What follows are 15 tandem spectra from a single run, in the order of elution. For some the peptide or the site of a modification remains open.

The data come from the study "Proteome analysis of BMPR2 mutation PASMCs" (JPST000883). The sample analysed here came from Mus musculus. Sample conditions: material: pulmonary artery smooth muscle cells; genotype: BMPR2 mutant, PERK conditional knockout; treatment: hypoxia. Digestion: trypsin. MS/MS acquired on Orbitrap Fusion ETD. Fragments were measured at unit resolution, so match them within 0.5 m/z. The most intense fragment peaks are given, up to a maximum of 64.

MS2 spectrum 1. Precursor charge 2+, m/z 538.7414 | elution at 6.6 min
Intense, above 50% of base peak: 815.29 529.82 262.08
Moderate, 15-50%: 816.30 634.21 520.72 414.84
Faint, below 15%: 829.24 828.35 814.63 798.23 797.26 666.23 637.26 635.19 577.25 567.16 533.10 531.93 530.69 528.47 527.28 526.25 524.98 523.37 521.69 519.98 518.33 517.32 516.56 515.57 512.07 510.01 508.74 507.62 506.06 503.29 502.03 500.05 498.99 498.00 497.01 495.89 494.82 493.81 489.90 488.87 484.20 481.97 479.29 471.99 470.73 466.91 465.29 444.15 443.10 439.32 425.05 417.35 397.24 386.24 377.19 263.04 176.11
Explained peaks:
| m/z | ion |
|---|---|
| 262.08 | y2 |
| 377.19 | y3 |
| 506.06 | y4 |
| 577.25 | y5 |
| 634.21 | y6 |
| 386.24 | y7²⁺ |
| 828.35 | y8 |
| 414.84 | y8²⁺ |
| 465.29 | y9²⁺ |
| 443.10 | b4 |
| 500.05 | b5 |
| 815.29 | b8 |
| 425.05 | b4-H2O |
| 797.26 | b8-H2O |
| 529.82 | parent-H2O²⁺ |
| 444.15 | b4 iso1 |
| 635.19 | y6 iso1 |
| 816.30 | b8 iso1 |
| 829.24 | y8 iso1 |
Possible identities:
  FTGHGAEDSR 0.99
Elemental formula: C44H65N15O17
Monoisotopic mass: 1075.4683 Da
Source protein: Serum amyloid A-3 protein (Saa3, P04918)

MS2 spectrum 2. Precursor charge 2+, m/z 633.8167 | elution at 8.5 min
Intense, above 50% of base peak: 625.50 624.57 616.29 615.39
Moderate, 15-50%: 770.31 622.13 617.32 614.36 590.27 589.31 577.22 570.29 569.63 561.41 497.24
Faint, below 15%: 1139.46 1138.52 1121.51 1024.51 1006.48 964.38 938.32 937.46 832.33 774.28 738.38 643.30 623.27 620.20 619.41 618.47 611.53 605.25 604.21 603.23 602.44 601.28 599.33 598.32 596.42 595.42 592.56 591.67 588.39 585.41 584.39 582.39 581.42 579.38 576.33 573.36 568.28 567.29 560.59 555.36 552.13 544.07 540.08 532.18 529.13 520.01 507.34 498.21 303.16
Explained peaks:
| m/z | ion |
|---|---|
| 303.16 | y2 |
| 529.13 | y4 |
| 643.30 | y5 |
| 774.28 | y6 |
| 937.46 | y7 |
| 1024.51 | y8 |
| 1138.52 | y9 |
| 569.63 | y9²⁺ |
| 738.38 | b6 |
| 964.38 | b8 |
| 1006.48 | y8-H2O |
| 1121.51 | y9-NH3 |
| 624.57 | parent-H2O²⁺ |
| 1139.46 | y9 iso1 |
Possible identities:
  KNSYMNPERK 0.99
Elemental formula: C53H87N17O17S
Monoisotopic mass: 1265.6187 Da
Source protein: Neprilysin (Mme, Q61391)

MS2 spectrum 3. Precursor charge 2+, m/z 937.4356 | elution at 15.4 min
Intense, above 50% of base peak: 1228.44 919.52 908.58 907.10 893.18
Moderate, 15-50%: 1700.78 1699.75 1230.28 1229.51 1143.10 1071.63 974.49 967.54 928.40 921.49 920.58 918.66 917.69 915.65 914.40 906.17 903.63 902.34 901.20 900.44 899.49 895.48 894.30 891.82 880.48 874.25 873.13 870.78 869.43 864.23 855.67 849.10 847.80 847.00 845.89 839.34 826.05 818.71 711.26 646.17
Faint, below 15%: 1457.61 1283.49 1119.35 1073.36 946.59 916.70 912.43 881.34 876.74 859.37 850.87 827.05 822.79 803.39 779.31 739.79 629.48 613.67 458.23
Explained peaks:
| m/z | ion |
|---|---|
| 646.17 | y5 |
| 874.25 | y7 |
| 1457.61 | y12 |
| 1228.44 | b10 |
| 1699.75 | b14 |
| 1073.36 | y9-NH3 |
| 928.40 | parent-H2O²⁺ |
| 1229.51 | b10 iso1 |
| 1700.78 | b14 iso1 |
Possible identities:
  MREHVMSEIDNNKDR 0.90
Elemental formula: C74H124N26O27S2
Monoisotopic mass: 1872.8571 Da
Source protein: Nucleobindin-2 (Nucb2, P81117)

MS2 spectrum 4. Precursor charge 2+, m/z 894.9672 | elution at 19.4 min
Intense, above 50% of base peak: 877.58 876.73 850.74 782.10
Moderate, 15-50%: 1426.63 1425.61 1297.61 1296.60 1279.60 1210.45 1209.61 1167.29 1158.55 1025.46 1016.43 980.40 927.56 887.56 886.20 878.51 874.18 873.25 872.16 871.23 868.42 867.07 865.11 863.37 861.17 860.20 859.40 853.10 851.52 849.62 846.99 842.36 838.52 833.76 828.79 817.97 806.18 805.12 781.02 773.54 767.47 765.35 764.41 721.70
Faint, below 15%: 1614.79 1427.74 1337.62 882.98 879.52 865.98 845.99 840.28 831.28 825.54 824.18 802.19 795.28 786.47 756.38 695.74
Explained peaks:
| m/z | ion |
|---|---|
| 764.41 | y6 |
| 980.40 | y8 |
| 1209.61 | y10 |
| 1296.60 | y11 |
| 1425.61 | y12 |
| 782.10 | y13²⁺ |
| 838.52 | y14²⁺ |
| 1025.46 | b9 |
| 1337.62 | b12 |
| 1614.79 | b14 |
| 1279.60 | y11-NH3 |
| 886.20 | parent-H2O²⁺ |
| 1297.61 | y11 iso1 |
Possible identities:
  ILHESTQTDKALYNR 0.99
Elemental formula: C77H125N23O26
Monoisotopic mass: 1787.9166 Da
Source protein: Monofunctional C1-tetrahydrofolate synthase, mitochondrial (Mthfd1l, Q3V3R1)

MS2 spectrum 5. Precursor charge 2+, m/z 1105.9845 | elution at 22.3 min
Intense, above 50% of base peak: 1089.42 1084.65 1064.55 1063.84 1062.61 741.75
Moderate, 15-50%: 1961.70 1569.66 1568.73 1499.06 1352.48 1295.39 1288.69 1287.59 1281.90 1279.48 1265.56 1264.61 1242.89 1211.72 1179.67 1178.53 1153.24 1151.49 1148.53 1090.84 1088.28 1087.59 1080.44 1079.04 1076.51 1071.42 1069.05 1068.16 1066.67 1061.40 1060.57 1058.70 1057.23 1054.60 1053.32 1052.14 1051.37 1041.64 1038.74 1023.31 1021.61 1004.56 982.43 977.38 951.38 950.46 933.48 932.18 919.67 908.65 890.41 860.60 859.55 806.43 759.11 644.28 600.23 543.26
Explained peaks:
| m/z | ion |
|---|---|
| 543.26 | y5 |
| 644.28 | y6 |
| 759.11 | y7 |
| 1178.53 | y11 |
| 1279.48 | y12 |
| 1148.53 | b11 |
| 932.18 | b9 or b18²⁺ |
Possible identities:
  HLFTSTSSATDSGC[Carbamidomethyl]DTPPSSR 0.90
Elemental formula: C89H139N27O37S
Monoisotopic mass: 2209.9546 Da
Source protein: Solute carrier organic anion transporter family member 4A1 (Slco4a1, Q8K078)

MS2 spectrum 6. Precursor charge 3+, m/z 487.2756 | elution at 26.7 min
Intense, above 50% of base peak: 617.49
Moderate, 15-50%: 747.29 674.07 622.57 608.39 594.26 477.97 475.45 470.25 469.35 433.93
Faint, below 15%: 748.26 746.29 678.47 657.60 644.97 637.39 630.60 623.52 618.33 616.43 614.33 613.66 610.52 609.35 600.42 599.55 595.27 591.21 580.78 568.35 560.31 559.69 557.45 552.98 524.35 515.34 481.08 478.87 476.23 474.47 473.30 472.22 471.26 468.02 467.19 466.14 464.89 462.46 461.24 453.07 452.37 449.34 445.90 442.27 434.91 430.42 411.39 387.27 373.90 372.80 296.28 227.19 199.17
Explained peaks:
| m/z | ion |
|---|---|
| 387.27 | y3 |
| 515.34 | y4 |
| 616.43 | y5 |
| 617.49 | y11²⁺ |
| 674.07 | y12²⁺ |
| 227.19 | b2 |
| 594.26 | b11²⁺ |
| 608.39 | y11-H2O²⁺ |
| 199.17 | a2 |
Possible identities:
  LLEDKGTSTQLVR 0.99
Elemental formula: C62H110N18O22
Monoisotopic mass: 1458.8042 Da
Source protein: Cell cycle progression protein 1 (Ccpg1, Q640L3)

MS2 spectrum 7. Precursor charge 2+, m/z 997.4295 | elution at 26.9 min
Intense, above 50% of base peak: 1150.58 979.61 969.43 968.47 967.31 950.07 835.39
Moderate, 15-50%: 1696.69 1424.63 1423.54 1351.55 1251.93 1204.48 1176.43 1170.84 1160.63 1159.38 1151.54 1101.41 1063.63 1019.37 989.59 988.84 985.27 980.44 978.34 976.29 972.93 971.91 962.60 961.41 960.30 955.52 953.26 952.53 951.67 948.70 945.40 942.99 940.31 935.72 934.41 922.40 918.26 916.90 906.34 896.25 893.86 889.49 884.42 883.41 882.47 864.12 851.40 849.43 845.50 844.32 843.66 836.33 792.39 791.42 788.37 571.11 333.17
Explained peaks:
| m/z | ion |
|---|---|
| 333.17 | y3 |
| 835.39 | y7 |
| 1063.63 | y9 |
| 1150.58 | y10 |
| 1423.54 | y12 |
| 1696.69 | y15 |
| 571.11 | b5 |
| 844.32 | b7 |
| 1159.38 | b10 |
| 988.84 | parent-H2O²⁺ |
| 836.33 | y7 iso1 |
| 1151.54 | y10 iso1 |
| 1424.63 | y12 iso1 |
Possible identities:
  C[Carbamidomethyl]HSGEC[Carbamidomethyl]ISLDKVC[Carbamidomethyl]DSAR 0.90
Elemental formula: C77H128N26O30S3
Monoisotopic mass: 1992.8452 Da
Source protein: Low-density lipoprotein receptor (Ldlr, P35951)

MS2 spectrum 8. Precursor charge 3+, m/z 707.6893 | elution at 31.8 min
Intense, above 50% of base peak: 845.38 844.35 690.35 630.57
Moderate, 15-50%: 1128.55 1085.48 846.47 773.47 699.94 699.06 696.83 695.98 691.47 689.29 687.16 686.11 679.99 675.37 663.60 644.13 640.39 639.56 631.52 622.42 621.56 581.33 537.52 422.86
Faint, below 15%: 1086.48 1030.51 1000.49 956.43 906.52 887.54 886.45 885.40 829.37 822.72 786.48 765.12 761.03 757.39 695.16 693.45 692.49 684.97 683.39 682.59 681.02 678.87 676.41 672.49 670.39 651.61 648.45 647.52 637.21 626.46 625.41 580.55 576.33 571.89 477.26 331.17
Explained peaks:
| m/z | ion |
|---|---|
| 576.33 | y5 |
| 844.35 | y8 |
| 422.86 | y8²⁺ |
| 1000.49 | y9 |
| 1128.55 | y10 |
| 621.56 | y11²⁺ |
| 639.56 | b12²⁺ |
| 773.47 | b15²⁺ |
| 630.57 | b12-H2O²⁺ |
Possible identities:
  GNNFSSVSSLQRGNPSRASR 0.90
Elemental formula: C85H141N33O31
Monoisotopic mass: 2120.0471 Da

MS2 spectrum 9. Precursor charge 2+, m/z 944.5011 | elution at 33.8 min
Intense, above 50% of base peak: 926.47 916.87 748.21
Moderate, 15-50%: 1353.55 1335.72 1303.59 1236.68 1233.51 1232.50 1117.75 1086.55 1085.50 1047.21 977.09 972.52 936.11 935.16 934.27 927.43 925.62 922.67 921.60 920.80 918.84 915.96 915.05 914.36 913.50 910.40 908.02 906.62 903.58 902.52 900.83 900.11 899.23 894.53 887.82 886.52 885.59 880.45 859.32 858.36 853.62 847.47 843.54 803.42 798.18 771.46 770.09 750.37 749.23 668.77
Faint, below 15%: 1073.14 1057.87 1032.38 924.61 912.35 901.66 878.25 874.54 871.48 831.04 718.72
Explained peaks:
| m/z | ion |
|---|---|
| 771.46 | y6 |
| 858.36 | y7 |
| 972.52 | y8 |
| 1085.50 | y9 |
| 1232.50 | y10 |
| 1303.59 | y11 |
| 880.45 | y15²⁺ |
| 803.42 | b7 |
| 859.32 | y7 iso1 |
| 1086.55 | y9 iso1 |
| 1233.51 | y10 iso1 |
Possible identities:
  KKAQEAFLNSPLQEER 0.90
Elemental formula: C82H134N24O27
Monoisotopic mass: 1886.9850 Da
Source protein: Nuclear receptor coactivator 4 (Ncoa4, Q5U4H9)

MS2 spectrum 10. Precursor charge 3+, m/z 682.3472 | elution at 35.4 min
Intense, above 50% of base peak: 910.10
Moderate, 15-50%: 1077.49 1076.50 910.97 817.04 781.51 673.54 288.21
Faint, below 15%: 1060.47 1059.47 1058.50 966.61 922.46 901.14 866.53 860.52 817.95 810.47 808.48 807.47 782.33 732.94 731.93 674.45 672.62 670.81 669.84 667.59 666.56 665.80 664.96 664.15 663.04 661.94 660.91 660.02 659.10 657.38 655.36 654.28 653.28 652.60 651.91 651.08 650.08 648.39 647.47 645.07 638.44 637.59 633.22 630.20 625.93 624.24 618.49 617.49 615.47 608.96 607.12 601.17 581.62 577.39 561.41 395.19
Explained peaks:
| m/z | ion |
|---|---|
| 577.39 | y5 |
| 617.49 | y11²⁺ |
| 731.93 | y13²⁺ |
| 781.51 | y14²⁺ |
| 817.04 | y15²⁺ |
| 866.53 | y16²⁺ |
| 910.10 | y17²⁺ |
| 966.61 | y18²⁺ |
| 601.17 | y17-H2O³⁺ |
Possible identities:
  ILSVAVNDEGSRNLDDTAR 0.99
Elemental formula: C83H141N27O33
Monoisotopic mass: 2044.0185 Da
Source protein: Cell migration-inducing and hyaluronan-binding protein (Cemip, Q8BI06)

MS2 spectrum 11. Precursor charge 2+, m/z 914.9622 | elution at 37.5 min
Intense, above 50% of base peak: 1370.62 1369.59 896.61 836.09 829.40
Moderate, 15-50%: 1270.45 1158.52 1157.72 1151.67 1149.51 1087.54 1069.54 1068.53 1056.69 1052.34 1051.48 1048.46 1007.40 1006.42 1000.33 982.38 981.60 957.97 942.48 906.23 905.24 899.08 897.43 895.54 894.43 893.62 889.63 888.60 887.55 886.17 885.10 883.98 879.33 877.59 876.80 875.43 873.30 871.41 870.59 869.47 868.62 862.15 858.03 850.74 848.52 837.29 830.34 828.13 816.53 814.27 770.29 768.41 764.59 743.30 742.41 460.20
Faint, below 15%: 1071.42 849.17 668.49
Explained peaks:
| m/z | ion |
|---|---|
| 460.20 | y4 |
| 871.41 | y8 |
| 1149.51 | y10 |
| 764.59 | y13²⁺ |
| 1270.45 | b10 |
| 1369.59 | b11 |
| 1068.53 | b8-H2O |
| 906.23 | parent-H2O²⁺ |
| 1370.62 | b11 iso1 |
Possible identities:
  [Acetyl]-MQSYKYDKAIVPESK 0.99
Elemental formula: C82H129N19O26S
Monoisotopic mass: 1827.9077 Da
Source protein: Phospholipid phosphatase 3 (Plpp3, Q99JY8)

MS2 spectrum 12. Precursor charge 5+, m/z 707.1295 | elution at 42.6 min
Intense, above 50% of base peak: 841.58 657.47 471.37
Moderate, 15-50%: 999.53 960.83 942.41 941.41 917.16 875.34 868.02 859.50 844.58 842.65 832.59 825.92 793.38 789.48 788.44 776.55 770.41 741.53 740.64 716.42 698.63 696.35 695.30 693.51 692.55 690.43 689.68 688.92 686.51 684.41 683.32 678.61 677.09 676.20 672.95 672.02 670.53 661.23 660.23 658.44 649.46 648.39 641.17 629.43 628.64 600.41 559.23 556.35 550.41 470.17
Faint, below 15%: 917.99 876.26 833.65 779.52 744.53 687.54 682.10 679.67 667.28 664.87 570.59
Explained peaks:
| m/z | ion |
|---|---|
| 556.35 | y6 |
| 716.42 | y7 |
| 471.37 | y10²⁺ |
| 657.47 | y16²⁺ |
| 841.58 | y20²⁺ |
| 559.23 | b6 |
| 660.23 | b7 |
| 788.44 | b8 |
| 875.34 | b9 |
| 470.17 | b5-H2O |
| 941.41 | y10 or y22²⁺ |
| 789.48 | b8 iso1 |
| 876.26 | b9 iso1 |
Possible identities:
  [Acetyl]-AESSAATQSPSVSSSSSGAEPSALGGGGGSPGAC[Carbamidomethyl]PALGAK 0.90
Elemental formula: C142H231N43O60S
Monoisotopic mass: 3530.6067 Da
Source protein: Reticulon-3 (Rtn3, Q9ES97)

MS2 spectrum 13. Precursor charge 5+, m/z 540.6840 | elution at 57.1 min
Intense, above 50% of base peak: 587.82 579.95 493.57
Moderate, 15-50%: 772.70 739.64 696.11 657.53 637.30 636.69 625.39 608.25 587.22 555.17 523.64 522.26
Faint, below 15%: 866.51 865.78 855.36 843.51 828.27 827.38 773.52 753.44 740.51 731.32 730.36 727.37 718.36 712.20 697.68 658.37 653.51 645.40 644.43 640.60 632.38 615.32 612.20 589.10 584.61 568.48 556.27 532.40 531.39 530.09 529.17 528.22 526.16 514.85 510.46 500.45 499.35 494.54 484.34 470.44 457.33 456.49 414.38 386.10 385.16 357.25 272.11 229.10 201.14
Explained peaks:
| m/z | ion |
|---|---|
| 636.69 | y11²⁺ |
| 568.48 | y16³⁺ |
| 625.39 | y18³⁺ |
| 657.53 | y19³⁺ |
| 696.11 | y20³⁺ |
| 739.64 | y21³⁺ |
| 772.70 | y22³⁺ |
| 272.11 | b3 |
| 385.16 | b4 |
| 484.34 | b5 |
| 615.32 | b6 |
| 730.36 | b7 |
| 827.38 | b8 |
| 731.32 | b7 iso1 |
| 828.27 | b8 iso1 |
Possible identities:
  GVDIVMDPLGGSDTAKGYHLLKPMGK 0.90
Elemental formula: C119H195N31O36S2
Monoisotopic mass: 2698.3822 Da
Source protein: Synaptic vesicle membrane protein VAT-1 homolog (Vat1, Q62465)

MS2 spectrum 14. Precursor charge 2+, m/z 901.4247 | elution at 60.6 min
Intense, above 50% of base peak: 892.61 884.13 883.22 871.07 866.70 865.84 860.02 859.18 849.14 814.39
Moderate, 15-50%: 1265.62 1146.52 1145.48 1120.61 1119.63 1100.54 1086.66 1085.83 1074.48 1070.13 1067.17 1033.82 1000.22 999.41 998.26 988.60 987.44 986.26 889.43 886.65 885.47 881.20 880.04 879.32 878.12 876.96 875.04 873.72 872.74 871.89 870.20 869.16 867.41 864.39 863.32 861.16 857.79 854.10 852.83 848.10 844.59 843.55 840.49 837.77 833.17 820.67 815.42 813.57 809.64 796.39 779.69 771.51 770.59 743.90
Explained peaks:
| m/z | ion |
|---|---|
| 870.20 | y7 |
| 998.26 | y8 |
| 1145.48 | y9 |
| 1265.62 | b10 |
| 1100.54 | b9-H2O |
| 892.61 | parent-H2O²⁺ |
| 999.41 | y8 iso1 |
| 1146.52 | y9 iso1 |
Possible identities:
  ENKDAVFKWFTENSS 0.90
Elemental formula: C81H116N20O27
Monoisotopic mass: 1800.8319 Da
Source protein: Aminopeptidase N (Anpep, P97449)

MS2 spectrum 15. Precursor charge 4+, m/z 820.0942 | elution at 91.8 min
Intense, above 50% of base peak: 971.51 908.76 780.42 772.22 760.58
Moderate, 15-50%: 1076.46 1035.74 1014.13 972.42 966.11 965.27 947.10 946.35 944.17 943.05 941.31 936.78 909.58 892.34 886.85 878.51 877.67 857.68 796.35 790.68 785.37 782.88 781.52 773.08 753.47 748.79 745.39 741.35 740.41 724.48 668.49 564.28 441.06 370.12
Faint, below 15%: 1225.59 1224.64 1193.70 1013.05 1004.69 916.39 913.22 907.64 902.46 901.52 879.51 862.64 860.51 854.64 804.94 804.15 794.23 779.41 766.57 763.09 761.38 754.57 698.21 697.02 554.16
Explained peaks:
| m/z | ion |
|---|---|
| 780.42 | y6 |
| 965.27 | b17²⁺ |
| 1014.13 | b18²⁺ |
| 941.31 | b9-H2O |
| 781.52 | y6 iso1 |
Possible identities:
  GFGGQSC[Carbamidomethyl]HQC[Carbamidomethyl]SLGYRSFPDC[Carbamidomethyl]VPC[Carbamidomethyl]GC[Carbamidomethyl]DLR 0.45